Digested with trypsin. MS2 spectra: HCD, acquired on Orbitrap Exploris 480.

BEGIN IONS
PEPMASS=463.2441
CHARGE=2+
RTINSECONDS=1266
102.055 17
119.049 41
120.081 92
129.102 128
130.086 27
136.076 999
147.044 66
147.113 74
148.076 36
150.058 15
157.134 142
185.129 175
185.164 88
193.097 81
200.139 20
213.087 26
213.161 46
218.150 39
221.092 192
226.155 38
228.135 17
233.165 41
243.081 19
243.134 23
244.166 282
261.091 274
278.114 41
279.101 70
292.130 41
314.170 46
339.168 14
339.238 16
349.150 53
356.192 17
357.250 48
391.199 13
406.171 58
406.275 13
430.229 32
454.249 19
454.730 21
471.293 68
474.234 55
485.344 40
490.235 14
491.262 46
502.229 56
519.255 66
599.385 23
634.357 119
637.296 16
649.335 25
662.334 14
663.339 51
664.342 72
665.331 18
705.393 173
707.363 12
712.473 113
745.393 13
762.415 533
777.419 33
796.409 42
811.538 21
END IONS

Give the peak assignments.
147.113 (y1) | 244.166 (y2) | 357.250 (y3) | 471.293 (y4) | 634.357 (y5) | 705.393 (y6) | 762.415 (y7) | 221.092 (b2) | 292.130 (b3) | 129.102 (y1-H2O) | 130.086 (y1-NH3) | 226.155 (y2-H2O) | 339.238 (y3-H2O) | 745.393 (y7-NH3) | 193.097 (a2) | 454.730 (prec-NH3++) | 200.139 (int(NL-CO)) | 228.135 (int(NL)) | 278.114 (int(YN)) | 349.150 (int(AYN)) | 391.199 (int(YNL)) | 406.171 (int(GAYN)) | 136.076 (imm(Y))

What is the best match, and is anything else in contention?
YGAYNLPK
Estimated confidence: 99%
Probable second peptide in the scan: LVLNPLKK, 2+, precursor 462.82. Ions: 213.161 (b2) | 485.344 (y4) | 599.385 (y5) | 712.473 (y6) | 811.538 (y7)